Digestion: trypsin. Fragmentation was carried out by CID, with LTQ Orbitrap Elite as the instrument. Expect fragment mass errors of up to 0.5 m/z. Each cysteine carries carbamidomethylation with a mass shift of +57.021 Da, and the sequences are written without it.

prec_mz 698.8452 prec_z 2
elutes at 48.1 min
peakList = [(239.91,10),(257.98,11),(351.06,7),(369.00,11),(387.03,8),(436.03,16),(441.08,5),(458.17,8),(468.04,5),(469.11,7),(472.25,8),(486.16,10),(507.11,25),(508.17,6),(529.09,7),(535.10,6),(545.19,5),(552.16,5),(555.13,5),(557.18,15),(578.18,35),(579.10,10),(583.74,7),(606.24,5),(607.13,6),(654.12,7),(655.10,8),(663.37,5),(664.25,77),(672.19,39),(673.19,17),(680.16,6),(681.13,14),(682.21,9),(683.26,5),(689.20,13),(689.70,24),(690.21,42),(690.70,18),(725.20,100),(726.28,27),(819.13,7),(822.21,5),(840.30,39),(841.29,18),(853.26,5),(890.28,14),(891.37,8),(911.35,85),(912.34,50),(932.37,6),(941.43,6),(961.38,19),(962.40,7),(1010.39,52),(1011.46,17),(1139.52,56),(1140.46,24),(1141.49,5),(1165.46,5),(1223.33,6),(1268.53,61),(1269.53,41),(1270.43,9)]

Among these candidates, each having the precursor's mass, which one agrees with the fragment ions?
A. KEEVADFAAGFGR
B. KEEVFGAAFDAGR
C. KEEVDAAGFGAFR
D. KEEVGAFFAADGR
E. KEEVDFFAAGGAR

Selected: A, KEEVADFAAGFGR. Counting the matched b and y ions gives 19 for A, 10 for B, 10 for C, 9 for D and 7 for E.

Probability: 99%
Peak annotations: b2-H2O at 239.91, b2 at 257.98, b3-H2O at 369.00, b3 at 387.03, y4 at 436.03, a4 at 458.17, b4-H2O at 468.04, b4-NH3 at 469.11, b4 at 486.16, y5 at 507.11, y5 M+1 at 508.17, a5 at 529.09, b5 at 557.18, y6 at 578.18, y6 M+1 at 579.10, b6-H2O at 654.12, b6-NH3 at 655.10, b6 at 672.19, b6 M+1 at 673.19, precursor-H2O++ at 690.21, y7 at 725.20, y7 M+1 at 726.28, y8-H2O at 822.21, y8 at 840.30, y8 M+1 at 841.29, b8 at 890.28, b8 M+1 at 891.37, y9 at 911.35, y9 M+1 at 912.34, b9 at 961.38, b9 M+1 at 962.40, y10 at 1010.39, y10 M+1 at 1011.46, y11 at 1139.52, y11 M+1 at 1140.46, b11 at 1165.46, y12 at 1268.53, y12 M+1 at 1269.53